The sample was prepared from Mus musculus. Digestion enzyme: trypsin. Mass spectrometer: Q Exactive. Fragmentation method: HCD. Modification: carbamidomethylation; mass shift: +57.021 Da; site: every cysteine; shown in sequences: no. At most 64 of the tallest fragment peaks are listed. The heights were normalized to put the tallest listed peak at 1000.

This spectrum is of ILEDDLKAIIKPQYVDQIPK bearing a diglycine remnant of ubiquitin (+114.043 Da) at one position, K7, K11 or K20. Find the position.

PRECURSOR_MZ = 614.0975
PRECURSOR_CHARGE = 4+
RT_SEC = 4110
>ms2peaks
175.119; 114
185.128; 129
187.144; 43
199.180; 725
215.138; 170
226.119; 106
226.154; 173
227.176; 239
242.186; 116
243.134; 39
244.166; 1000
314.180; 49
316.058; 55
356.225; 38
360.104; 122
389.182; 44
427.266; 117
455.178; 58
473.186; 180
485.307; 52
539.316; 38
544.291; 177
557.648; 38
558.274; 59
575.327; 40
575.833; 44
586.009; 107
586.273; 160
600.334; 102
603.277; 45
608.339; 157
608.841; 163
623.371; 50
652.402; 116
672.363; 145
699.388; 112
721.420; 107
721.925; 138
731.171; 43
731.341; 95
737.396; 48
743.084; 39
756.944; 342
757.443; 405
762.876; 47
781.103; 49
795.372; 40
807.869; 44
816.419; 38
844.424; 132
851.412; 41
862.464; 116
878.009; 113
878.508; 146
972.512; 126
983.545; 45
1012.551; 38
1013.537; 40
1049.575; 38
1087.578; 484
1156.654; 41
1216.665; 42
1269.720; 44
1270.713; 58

The modified site is K7, giving ILEDDLK[GG]AIIKPQYVDQIPK. The signal assigned to y10(2+) at 608.339, y12(2+) at 721.420 and y13(2+) at 756.944 is compatible with K7 and not with K11. Ion(s) y2 at 244.166, y13(2+) at 756.944 and y9 at 1087.578: match for K7, no match for K20.

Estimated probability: 99%
Peak labels: int. AI 185.128, a2 199.180, int. LE-CO 215.138, int. PQ 226.119, y2-H2O 226.154, b2 227.176, int. IK 242.186, int. LE 243.134, y2 244.166, int. K[GG]A 314.180, int. EDD 360.104, int. PQY 389.182, int. LK[GG]A 427.266, int. LEDD 473.186, y4 485.307, y9(2+) 544.291, a5 558.274, b5 586.273, y5 600.334, int. PQYVD 603.277, y10(2+) 608.339, y10(2+) iso1 608.841, y15(3+) 623.371, y12(2+) 721.420, y12(2+) iso1 721.925, y13(2+) 756.944, y13(2+) iso1 757.443, y7 862.464, y14(2+) 878.009, y14(2+) iso1 878.508, y8-H2O 972.512, y16-NH3(2+) 983.545, y17(2+) 1049.575, y9 1087.578